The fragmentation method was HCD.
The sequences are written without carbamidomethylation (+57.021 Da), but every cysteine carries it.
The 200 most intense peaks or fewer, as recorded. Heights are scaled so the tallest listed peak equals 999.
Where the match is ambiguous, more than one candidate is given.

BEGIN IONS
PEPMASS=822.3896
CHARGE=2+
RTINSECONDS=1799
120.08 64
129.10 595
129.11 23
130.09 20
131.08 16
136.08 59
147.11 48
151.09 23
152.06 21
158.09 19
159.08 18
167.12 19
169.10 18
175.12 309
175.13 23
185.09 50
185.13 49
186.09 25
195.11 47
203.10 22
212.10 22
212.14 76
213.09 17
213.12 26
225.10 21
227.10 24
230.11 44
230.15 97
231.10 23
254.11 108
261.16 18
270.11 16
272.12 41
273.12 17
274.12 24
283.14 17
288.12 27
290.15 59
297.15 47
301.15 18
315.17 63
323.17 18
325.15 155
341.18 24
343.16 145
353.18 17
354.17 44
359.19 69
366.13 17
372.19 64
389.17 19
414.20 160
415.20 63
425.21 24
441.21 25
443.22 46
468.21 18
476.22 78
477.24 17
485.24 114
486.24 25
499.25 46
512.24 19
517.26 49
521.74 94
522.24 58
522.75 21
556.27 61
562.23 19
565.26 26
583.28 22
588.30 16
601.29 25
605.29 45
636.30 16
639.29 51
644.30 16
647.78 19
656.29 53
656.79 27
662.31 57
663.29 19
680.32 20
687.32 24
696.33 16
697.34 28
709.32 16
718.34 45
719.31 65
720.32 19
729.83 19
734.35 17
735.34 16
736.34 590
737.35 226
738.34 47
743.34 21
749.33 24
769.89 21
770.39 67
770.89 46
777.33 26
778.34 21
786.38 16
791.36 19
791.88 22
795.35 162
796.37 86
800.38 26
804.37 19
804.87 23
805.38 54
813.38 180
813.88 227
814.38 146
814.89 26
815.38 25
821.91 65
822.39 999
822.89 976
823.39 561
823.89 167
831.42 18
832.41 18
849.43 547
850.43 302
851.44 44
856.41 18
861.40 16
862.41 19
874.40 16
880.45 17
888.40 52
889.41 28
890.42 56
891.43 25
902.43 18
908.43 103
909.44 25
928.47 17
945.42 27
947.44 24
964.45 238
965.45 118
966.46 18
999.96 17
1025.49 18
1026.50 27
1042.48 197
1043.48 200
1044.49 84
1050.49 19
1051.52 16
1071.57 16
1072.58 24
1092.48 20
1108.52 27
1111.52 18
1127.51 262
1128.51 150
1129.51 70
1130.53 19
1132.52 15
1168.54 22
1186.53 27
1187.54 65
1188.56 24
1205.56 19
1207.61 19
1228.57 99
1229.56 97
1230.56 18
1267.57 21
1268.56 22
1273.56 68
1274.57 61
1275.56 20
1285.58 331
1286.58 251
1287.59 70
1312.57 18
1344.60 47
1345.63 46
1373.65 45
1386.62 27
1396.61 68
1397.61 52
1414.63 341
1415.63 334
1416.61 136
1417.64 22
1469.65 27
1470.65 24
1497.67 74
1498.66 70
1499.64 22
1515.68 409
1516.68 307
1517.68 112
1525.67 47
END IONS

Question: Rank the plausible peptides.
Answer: KTEGTYDLPYWDR
Certainty: almost certain, 99%

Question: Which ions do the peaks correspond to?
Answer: parent(2+) at 822.39, parent(2+) 13C at 822.89, y5 at 736.34, parent(2+) 13C2 at 823.39, y6 at 849.43, y12 at 1515.68, y11 at 1414.63, y11 13C at 1415.63, y10 at 1285.58, y1 at 175.12, y12 13C at 1516.68, y6 13C at 850.43, y8 at 1127.51, y10 13C at 1286.58, y7 at 964.45, parent-NH3(2+) at 813.88, y5 13C at 737.35, parent-H2O(2+) at 813.38, parent(2+) 13C3 at 823.89, b7 at 795.35, y8 13C at 1128.51, parent-NH3(2+) 13C at 814.38, y7 13C at 965.45, y12 13C2 at 1517.68, b8 at 908.43, y9 at 1228.57, b2 at 230.15, y9 13C at 1229.56, y3 at 476.22, b2-H2O at 212.14, y12-H2O at 1497.67, y8 13C2 at 1129.51, y10 13C2 at 1287.59, y12-H2O 13C at 1498.66, b3 at 359.19, y11-H2O at 1396.61, y5-NH3 at 719.31, y2 at 290.15, Imm-Y at 136.08, b6-H2O at 662.31, b8-H2O at 890.42, y11-H2O 13C at 1397.61, y4 at 639.29, b5 at 517.26, y5 13C2 at 738.34, b5-H2O at 499.25, y5-H2O at 718.34, y6 13C2 at 851.44, b12 at 1469.65, TEG internal at 288.12, b2-NH3 at 213.12, b7-H2O at 777.33, b8 13C at 909.44, b8-H2O 13C at 891.43, b12 13C at 1470.65, y6(2+) at 425.21, b3-H2O at 341.18, y12-H2O(2+) at 749.33, TE internal at 231.10, Imm-R at 129.11, b10 at 1168.54, TE-CO internal at 203.10, y10-NH3 at 1268.56, y10-H2O at 1267.57, b7-H2O 13C at 778.34, b6 at 680.32, y1-NH3 at 158.09, b6-NH3 at 663.29, PYWD internal at 562.23, TEGT internal at 389.17, y9 13C2 at 1230.56, y7 13C2 at 966.46, y6-H2O at 831.42, GT internal at 159.08, TE-H2O internal at 213.09, y2-NH3 at 273.12, TEG-H2O internal at 270.11, GT-CO internal at 131.08

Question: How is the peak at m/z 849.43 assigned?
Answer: m/z 849.43 represents y6, namely the last 6 residues (LPYWDR), charge 1+.

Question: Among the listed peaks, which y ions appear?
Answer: y1, y2, y3, y4, y5, y6, y7, y8, y9, y10, y11 and y12.